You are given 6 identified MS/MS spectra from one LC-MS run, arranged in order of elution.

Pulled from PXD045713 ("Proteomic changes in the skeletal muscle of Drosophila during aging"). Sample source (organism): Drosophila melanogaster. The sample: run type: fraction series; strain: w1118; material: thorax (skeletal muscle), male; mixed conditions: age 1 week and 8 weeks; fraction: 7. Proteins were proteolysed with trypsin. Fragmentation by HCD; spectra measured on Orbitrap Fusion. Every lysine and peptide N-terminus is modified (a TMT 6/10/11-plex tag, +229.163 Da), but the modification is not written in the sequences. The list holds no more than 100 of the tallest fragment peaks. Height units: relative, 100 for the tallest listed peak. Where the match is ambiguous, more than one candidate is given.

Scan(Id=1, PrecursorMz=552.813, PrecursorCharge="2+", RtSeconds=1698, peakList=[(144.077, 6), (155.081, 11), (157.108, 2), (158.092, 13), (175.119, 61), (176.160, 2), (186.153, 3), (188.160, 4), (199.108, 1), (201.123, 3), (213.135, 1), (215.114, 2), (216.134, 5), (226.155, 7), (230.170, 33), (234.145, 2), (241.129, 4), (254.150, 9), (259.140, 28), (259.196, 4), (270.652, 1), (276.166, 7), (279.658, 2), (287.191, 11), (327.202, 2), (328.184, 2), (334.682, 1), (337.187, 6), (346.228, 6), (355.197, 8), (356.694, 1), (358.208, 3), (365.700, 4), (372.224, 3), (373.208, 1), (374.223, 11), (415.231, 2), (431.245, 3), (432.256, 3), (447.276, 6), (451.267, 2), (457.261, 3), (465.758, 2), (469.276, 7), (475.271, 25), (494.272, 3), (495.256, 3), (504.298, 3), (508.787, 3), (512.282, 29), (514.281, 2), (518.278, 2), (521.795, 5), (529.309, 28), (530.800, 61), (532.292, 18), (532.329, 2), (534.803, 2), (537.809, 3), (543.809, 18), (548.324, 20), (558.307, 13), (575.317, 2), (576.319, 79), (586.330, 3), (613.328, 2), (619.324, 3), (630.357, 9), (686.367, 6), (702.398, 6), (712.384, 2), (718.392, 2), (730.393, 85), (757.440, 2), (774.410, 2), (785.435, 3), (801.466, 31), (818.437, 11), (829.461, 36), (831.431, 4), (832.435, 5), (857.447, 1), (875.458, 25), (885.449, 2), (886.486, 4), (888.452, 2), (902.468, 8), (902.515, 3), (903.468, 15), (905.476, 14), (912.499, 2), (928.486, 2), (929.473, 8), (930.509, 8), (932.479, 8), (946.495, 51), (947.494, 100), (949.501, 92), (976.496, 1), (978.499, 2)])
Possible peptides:
  GSTTPGVTR: 99%
Organism: Drosophila melanogaster
Assignments:
* 730.393 = b6
* 576.319 = b4
* 175.119 = y1
* 829.461 = b7
* 230.170 = intact tag
* 801.466 = a7
* 512.282 = y5-17
* 529.309 = y5
* 259.140 = y2-17
* 475.271 = b3
* 548.324 = a4
* 543.809 = prec-18(2+)
* 558.307 = b4-18
* 158.092 = y1-17
* 818.437 = y8
* 374.223 = b2
* 287.191 = b1
* 155.081 = int. PG
* 254.150 = int. PGV
* 630.357 = y6
* 930.509 = b8
* 355.197 = int. TPGV
* 276.166 = y2
* 447.276 = a3
* 346.228 = a2
* 702.398 = a6
* 259.196 = a1
* 457.261 = b3-18
* 201.123 = int. VT
* 358.208 = y3-17
* 432.256 = y4
* 902.515 = a8
* 613.328 = y6-17
* 415.231 = y4-17
* 157.108 = y1-18
* 912.499 = b8-18
* 712.384 = b6-18
* 199.108 = int. TP

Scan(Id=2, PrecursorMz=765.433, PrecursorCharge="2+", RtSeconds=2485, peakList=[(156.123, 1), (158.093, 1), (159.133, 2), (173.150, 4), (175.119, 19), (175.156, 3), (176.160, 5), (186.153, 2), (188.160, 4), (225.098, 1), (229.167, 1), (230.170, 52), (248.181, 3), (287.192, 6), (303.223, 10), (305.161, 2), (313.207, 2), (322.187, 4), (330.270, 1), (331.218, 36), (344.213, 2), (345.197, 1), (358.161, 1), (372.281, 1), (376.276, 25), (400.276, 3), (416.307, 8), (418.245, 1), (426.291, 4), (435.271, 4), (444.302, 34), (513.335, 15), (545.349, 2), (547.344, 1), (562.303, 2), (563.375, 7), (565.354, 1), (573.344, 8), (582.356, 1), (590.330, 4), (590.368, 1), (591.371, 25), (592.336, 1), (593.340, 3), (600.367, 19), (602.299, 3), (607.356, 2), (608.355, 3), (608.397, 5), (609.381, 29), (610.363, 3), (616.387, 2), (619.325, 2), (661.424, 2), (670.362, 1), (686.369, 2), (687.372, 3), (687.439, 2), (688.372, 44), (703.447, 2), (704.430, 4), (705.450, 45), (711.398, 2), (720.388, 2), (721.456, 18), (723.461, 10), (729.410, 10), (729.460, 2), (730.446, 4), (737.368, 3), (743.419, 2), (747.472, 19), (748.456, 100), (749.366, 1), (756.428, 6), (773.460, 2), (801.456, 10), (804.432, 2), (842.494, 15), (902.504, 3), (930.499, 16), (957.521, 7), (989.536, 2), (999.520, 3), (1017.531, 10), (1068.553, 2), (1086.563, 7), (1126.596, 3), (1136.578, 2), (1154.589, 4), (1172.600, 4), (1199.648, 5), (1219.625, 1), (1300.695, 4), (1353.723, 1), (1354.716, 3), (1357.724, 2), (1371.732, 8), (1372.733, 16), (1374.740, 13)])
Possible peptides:
  TIEDIESHK: 99%
Organism: Drosophila melanogaster
Assignments:
* 230.170 = intact tag
* 688.372 = b4
* 331.218 = b1
* 444.302 = b2
* 376.276 = y1
* 600.367 = y3
* 930.499 = b6
* 513.335 = y2
* 842.494 = y5
* 729.410 = y4
* 303.223 = a1
* 1017.531 = b7
* 801.456 = b5
* 573.344 = b3
* 416.307 = a2
* 957.521 = y6
* 1086.563 = y7
* 756.428 = prec-18(2+)
* 1199.648 = y8
* 1154.589 = b8
* 426.291 = b2-18
* 999.520 = b7-18
* 902.504 = a6
* 1126.596 = a8
* 545.349 = a3
* 1136.578 = b8-18
* 989.536 = a7
* 711.398 = y4-18
* 773.460 = a5
* 1068.553 = y7-18
* 358.161 = int. IED
* 582.356 = y3-18
* 670.362 = b4-18

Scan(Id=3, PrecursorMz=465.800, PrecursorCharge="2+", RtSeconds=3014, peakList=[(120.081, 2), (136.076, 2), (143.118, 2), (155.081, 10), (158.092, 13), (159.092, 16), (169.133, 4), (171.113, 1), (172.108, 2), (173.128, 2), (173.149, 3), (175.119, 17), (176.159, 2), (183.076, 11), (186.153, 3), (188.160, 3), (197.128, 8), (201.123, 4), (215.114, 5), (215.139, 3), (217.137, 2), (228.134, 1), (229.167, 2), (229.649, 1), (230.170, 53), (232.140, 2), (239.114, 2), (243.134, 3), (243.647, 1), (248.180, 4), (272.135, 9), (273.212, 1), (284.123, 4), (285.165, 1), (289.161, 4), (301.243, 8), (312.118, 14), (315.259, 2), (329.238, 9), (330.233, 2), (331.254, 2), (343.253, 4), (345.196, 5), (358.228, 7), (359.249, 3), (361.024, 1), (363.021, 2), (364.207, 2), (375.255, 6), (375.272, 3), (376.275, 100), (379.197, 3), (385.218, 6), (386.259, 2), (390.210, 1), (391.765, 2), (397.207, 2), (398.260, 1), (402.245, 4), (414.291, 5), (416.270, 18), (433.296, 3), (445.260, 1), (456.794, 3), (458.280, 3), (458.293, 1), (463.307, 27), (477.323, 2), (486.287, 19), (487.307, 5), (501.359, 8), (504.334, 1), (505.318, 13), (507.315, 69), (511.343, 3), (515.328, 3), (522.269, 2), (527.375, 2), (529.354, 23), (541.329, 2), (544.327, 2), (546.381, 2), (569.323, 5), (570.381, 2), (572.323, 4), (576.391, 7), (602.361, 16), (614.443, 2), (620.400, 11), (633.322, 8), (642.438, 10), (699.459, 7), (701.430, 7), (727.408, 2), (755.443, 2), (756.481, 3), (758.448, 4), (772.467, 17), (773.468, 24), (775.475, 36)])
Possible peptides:
  VSILGGR: 99%
Assignments:
* 230.170 = intact tag
* 529.354 = b3
* 416.270 = b2
* 175.119 = y1
* 602.361 = y6
* 158.092 = y1-17
* 642.438 = b4
* 272.135 = y3-17
* 329.238 = b1
* 301.243 = a1
* 501.359 = a3
* 699.459 = b5
* 385.218 = y4-17
* 215.114 = y2-17
* 402.245 = y4
* 289.161 = y3
* 511.343 = b3-18
* 515.328 = y5
* 756.481 = b6
* 456.794 = prec-18(2+)
* 614.443 = a4
* 232.140 = y2
* 398.260 = b2-18
* 228.134 = int. LGG

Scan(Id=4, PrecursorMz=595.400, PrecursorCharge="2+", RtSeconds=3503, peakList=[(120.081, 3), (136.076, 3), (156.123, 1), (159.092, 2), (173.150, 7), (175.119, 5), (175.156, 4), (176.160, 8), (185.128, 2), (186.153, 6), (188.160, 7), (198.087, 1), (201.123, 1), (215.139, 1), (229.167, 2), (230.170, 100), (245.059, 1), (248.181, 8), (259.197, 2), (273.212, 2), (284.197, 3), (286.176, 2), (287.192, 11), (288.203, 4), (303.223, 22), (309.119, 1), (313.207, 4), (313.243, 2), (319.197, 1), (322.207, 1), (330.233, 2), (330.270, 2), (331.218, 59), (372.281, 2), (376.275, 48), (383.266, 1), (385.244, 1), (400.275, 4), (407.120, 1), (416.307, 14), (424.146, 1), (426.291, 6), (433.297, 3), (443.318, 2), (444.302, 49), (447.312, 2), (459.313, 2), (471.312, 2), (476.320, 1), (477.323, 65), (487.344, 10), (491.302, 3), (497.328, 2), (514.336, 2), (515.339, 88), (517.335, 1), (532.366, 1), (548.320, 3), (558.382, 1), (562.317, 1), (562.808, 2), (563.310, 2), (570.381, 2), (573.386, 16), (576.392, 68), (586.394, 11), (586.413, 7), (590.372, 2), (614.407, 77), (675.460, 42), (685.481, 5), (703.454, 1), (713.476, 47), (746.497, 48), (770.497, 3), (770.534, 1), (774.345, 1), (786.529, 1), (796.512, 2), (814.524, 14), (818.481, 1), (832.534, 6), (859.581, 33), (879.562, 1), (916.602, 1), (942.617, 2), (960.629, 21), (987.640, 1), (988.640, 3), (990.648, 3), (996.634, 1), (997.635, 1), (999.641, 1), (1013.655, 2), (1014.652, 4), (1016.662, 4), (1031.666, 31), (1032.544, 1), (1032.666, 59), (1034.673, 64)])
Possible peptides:
  TLAVVTK: 99%
Organism: Drosophila melanogaster
Assignments:
* 230.170 = intact tag
* 515.339 = b3
* 614.407 = b4
* 576.392 = y3
* 477.323 = y2
* 331.218 = b1
* 444.302 = b2
* 746.497 = y5
* 376.275 = y1
* 713.476 = b5
* 675.460 = y4
* 859.581 = y6
* 303.223 = a1
* 814.524 = b6
* 416.307 = a2
* 586.394 = prec-18(2+)
* 487.344 = a3
* 586.413 = a4
* 426.291 = b2-18
* 685.481 = a5
* 284.197 = int. LAV
* 459.313 = y2-18
* 796.512 = b6-18
* 497.328 = b3-18
* 185.128 = int. LA
* 558.382 = y3-18
* 786.529 = a6
* 201.123 = int. VT
* 383.266 = int. LAVV

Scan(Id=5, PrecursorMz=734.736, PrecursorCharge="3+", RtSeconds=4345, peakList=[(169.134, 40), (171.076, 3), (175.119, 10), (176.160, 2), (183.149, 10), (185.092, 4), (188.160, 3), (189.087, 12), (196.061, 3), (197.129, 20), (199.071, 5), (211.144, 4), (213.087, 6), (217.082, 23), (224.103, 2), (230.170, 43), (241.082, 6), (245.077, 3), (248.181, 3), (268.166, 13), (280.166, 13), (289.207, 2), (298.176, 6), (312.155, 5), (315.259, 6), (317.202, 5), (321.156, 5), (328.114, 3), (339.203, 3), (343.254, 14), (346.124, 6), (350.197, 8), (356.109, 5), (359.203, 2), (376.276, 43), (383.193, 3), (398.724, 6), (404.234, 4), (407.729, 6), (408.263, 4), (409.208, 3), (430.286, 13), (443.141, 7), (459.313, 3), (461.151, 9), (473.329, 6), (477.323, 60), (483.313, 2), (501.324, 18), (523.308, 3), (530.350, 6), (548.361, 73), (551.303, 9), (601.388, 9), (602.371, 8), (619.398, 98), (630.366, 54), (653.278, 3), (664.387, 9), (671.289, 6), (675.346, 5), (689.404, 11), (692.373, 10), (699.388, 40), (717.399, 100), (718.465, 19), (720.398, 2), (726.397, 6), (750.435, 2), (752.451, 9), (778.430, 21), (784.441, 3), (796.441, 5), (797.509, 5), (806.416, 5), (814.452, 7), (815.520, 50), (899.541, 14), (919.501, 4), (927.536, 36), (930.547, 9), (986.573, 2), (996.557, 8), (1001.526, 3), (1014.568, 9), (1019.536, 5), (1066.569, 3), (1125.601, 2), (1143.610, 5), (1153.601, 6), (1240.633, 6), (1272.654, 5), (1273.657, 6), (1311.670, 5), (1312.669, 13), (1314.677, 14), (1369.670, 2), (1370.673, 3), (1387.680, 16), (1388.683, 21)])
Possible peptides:
  LSAESPISEEDPVAATK: 99%
Assignments:
* 717.399 = b5
* 619.398 = y4
* 548.361 = y3
* 477.323 = y2
* 630.366 = b4
* 815.520 = y6
* 230.170 = intact tag
* 376.276 = y1
* 169.134 = int. PV-28
* 699.388 = b5-18
* 927.536 = b7
* 217.082 = int. ES
* 1388.683 = b11 isotope
* 197.129 = int. PV
* 718.465 = y5
* 501.324 = b3
* 1387.680 = b11
* 899.541 = a7
* 343.254 = b1
* 268.166 = int. PVA
* 280.166 = int. SPI-18
* 430.286 = b2
* 189.087 = int. ES-28
* 689.404 = a5
* 183.149 = int. PI-28
* 461.151 = int. SEED
* 930.547 = y7
* 1014.568 = b8
* 601.388 = y4-18
* 602.371 = y4-17
* 996.557 = b8-18
* 814.452 = b6
* 298.176 = int. SPI
* 346.124 = int. SEE
* 315.259 = a1
* 671.289 = int. PISEED
* 213.087 = int. DP
* 530.350 = y3-18
* 473.329 = a3
* 1273.657 = b10 isotope
* 1143.610 = b9
* 1272.654 = b10
* 312.155 = int. DPV
* 199.071 = int. ES-18
* 797.509 = y6-18
* 796.441 = b6-18
* 408.263 = y6(2+)
* 211.144 = int. PI
* 185.092 = int. SP
* 339.203 = int. PVAA
* 245.077 = int. ED
* 1370.673 = b11-18 isotope
* 328.114 = int. SEE-18
* 459.313 = y2-18
* 383.193 = int. DPVA
* 986.573 = a8
* 483.313 = b3-18
* 1125.601 = b9-18
* 1369.670 = b11-18

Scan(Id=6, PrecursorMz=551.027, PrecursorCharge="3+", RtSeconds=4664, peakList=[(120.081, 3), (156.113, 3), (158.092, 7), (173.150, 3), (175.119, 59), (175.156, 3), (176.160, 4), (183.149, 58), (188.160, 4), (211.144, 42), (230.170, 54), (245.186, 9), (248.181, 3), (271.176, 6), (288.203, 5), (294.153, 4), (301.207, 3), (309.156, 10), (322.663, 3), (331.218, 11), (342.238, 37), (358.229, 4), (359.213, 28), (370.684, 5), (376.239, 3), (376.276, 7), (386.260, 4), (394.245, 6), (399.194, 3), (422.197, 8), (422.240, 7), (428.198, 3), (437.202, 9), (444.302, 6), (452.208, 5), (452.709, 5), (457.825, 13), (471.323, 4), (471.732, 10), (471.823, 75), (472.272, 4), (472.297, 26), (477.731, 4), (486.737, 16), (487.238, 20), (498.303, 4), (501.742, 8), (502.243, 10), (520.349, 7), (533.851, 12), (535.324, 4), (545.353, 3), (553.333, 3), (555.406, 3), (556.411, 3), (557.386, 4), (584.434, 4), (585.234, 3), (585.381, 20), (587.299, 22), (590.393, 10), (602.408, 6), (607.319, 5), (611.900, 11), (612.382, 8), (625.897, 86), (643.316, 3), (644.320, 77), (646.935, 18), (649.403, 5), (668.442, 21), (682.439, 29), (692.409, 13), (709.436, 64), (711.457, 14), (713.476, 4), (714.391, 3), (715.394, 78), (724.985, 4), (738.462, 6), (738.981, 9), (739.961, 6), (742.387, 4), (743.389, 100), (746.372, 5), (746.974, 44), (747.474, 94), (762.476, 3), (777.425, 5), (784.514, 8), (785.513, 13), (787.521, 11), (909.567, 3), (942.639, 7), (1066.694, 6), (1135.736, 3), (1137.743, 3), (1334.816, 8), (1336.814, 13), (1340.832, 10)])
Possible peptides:
  ELIKPPNILR: 99%
Organism: Drosophila melanogaster
Assignments:
* 625.897 = b7(2+)
* 471.823 = b4(2+)
* 709.436 = y6
* 175.119 = y1
* 230.170 = intact tag
* 682.439 = b8(2+)
* 359.213 = b1
* 472.297 = b2
* 585.381 = b3
* 646.935 = y9(2+)
* 692.409 = y6-17
* 533.851 = y7(2+)
* 331.218 = a1
* 590.393 = y8(2+)
* 309.156 = int. PPN
* 738.981 = b9(2+)
* 612.382 = y5
* 422.240 = int. PPNI
* 520.349 = b5(2+)
* 158.092 = y1-17
* 942.639 = b4
* 444.302 = a2
* 271.176 = y2-17
* 1066.694 = y7
* 288.203 = y2
* 535.324 = int. PPNIL
* 498.303 = y4-17
* 584.434 = int. LIK
* 557.386 = a3
* 545.353 = prec-17(3+)